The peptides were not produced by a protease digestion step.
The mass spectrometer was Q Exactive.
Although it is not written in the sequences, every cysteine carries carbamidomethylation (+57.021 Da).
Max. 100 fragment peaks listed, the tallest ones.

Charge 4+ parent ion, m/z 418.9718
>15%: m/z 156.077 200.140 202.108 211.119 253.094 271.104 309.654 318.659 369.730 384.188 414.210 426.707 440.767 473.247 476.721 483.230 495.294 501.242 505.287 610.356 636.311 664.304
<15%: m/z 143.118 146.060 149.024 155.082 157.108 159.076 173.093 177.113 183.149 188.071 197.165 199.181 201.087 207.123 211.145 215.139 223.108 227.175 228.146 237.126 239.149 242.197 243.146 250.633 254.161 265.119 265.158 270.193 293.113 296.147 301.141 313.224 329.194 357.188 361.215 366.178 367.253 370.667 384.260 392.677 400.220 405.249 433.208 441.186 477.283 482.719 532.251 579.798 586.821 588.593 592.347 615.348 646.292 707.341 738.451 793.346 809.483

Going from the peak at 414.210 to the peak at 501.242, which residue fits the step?
The gap is 87.032, which matches serine (S), residue mass 87.032.

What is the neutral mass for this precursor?
Result 1671.858 Da; calc: (m/z − 1.00728) × 4.

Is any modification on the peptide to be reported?
No.

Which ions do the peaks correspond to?
156.077 y1 +H; 271.104 y2 +D; 384.188 y3 +L; 610.356 y5 +IL; 738.451 y6 +K; 369.730 y6^2; 809.483 y7 +A; 405.249 y7^2; 440.767 y8^2 +A; 505.287 y9^2 +E; 586.821 y10^2 +Y; 228.146 b2 +AR; 357.188 b3 +E; 414.210 b4 +G; 501.242 b5 +S; 664.304 b6 +Y; 793.346 b7 +E; 253.094 y2-H2O; 366.178 y3-H2O; 592.347 y5-H2O; 361.215 y6-NH3^2; 211.119 b2-NH3; 483.230 b5-H2O; 646.292 b6-H2O; 579.798 b11-H2O^2; 329.194 a3; 473.247 a5; 636.311 a6; 173.093 int(EA-CO); 199.181 int(IL-CO); 200.140 int(AK); 201.087 int(EA); 227.175 int(IL); 265.119 int(YE-CO); 293.113 int(YE); 313.224 int(AKI); 384.260 int(AAKI); 400.220 int(EAAK)

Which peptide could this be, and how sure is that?
AREGSYEAAKILLDH
How sure: 0.85
Other contenders: AREGSYEAAKLLLDH (0.15)
Leucine and isoleucine cannot be told apart here.

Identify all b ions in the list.
b2, b3, b4, b5, b6 and b7.

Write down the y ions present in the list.
y1, y2, y3, y5, y6, y7, y8, y9 and y10.

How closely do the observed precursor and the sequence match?
Calculated m/z 418.9718 implies an error of 0.0 ppm.

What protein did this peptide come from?
Neurogenic locus notch homolog protein 2 (Notch2, O35516, Mus musculus), residues 2019 to 2033 (shared; other genes: 1).